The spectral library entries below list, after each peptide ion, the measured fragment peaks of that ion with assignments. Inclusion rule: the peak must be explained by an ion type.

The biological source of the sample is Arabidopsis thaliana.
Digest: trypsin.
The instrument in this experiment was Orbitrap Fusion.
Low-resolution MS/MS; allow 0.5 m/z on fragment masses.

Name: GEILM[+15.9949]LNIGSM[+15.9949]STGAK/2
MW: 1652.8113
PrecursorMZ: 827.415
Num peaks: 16
187.1 40 b2+
300.1 43 b3+
413.3 26 b4+
463.3 30 y5+
560.2 28 b5+
610.3 30 y6+
645.5 24 a6+
673.3 22 b6+
754.4 100 y8+
755.3 52 y8+ M+1
867.5 48 y9+
964.5 22 y10-NH3+
981.5 82 y10+
982.5 59 y10+ M+1
1094.6 46 y11+
1241.6 43 y12+
Confidence: 99%

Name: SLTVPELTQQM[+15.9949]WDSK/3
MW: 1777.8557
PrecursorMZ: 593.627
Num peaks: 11
173.1 100 a2+
175.1 23 y3++
201.1 26 b2+
234.2 23 y2+
302.3 17 b3+
383.2 26 b4-H2O+
498.3 26 b5+
535.2 25 y4+
689.8 26 y11++
810.3 17 y6+
1039.5 23 y8+
Confidence: 99%

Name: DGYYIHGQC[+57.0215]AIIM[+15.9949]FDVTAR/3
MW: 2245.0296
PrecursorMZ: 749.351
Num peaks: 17
136.0 40 Y immonium
347.2 25 y3+
446.3 36 y4+
547.9 25 b9++
561.3 57 y5+
583.4 28 b10++
708.3 100 y6+
709.3 43 y6+ M+1
855.4 80 y7+
856.4 37 y7+ M+1
934.4 27 b8+
968.5 62 y8+
969.5 35 y8+ M+1
1094.5 26 b9+
1165.5 97 b10+
1166.5 39 b10+ M+1
1278.5 67 b11+
Confidence: 99%